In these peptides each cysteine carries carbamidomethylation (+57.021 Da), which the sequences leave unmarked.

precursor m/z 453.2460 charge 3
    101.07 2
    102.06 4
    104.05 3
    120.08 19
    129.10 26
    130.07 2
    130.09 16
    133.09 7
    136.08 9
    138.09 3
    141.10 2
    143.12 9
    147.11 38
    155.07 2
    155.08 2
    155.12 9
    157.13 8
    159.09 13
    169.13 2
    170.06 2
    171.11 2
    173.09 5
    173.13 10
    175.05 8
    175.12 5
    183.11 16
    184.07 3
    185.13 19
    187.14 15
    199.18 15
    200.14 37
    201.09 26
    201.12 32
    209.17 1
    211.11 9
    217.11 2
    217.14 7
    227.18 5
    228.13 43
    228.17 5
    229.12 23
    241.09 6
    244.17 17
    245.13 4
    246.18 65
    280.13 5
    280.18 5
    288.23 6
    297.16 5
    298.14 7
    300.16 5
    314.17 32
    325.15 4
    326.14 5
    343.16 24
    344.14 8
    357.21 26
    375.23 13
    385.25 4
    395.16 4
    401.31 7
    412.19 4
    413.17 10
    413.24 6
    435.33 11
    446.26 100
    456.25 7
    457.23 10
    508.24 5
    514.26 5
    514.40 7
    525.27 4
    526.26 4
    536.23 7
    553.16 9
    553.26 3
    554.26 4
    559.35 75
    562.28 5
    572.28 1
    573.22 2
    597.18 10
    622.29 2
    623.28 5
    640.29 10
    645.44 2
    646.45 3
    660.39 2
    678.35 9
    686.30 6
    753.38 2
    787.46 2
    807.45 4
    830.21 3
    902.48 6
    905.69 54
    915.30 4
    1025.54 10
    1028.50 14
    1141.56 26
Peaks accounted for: [(147.11, "y1 +K"), (246.18, "y2 +V"), (375.23, "y3 +E"), (446.26, "y4 +A"), (559.35, "y5 +I"), (280.18, "y5(2+)"), (787.46, "y7 +S(fo)I"), (902.48, "y8 +D"), (228.13, "b2 +NL"), (343.16, "b3 +D"), (456.25, "b4 +L"), (686.30, "b6 +DS(fo)"), (129.10, "y1-H2O"), (130.09, "y1-NH3"), (228.17, "y2-H2O"), (357.21, "y3-H2O"), (211.11, "b2-NH3"), (325.15, "b3-H2O"), (326.14, "b3-NH3"), (553.26, "b5-H2O"), (200.14, "a2"), (157.13, "int. IA-CO"), (173.09, "int. AE-CO"), (185.13, "int. IA"), (199.18, "int. II-CO"), (201.09, "int. AE"), (201.12, "int. LD-CO"), (227.18, "int. II"), (229.12, "int. LD"), (300.16, "int. AEV"), (314.17, "int. IAE"), (344.14, "int. DLD"), (413.24, "int. S(fo)IIA"), (102.06, "immonium E")]
Likeliest peptide: NLDLDS(fo)IIAEVK
Confidence in the match: fairly high, 85%
Close rivals: none found
Modified residues: formylation on S6
Theoretical neutral mass: 1356.7137 Da
Mass error: +1.8 ppm
Share of listed intensity explained: 60%
Neutral mass: 1356.716 Da
Stretches of unproven order: N1-L2

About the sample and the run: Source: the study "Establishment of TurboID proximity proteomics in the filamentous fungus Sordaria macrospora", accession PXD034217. Organism of origin: Sordaria macrospora. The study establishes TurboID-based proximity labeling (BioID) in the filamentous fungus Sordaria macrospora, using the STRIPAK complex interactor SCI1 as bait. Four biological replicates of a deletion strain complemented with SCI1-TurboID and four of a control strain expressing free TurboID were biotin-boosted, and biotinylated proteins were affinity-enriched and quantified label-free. Experimental condition: material: mycelium; medium: Sordaria Westergaard's medium with 50 nM biotin and 40 mg/L arginine; time: 4 days growth; treatment: biotin boost 10 µM, 30 min; extract: biotin affinity purification (Strep-Tactin). Digest: trypsin. The instrument used was Q Exactive HF. Where isotope peaks gave a fragment's charge, it was converted to its singly charged m/z.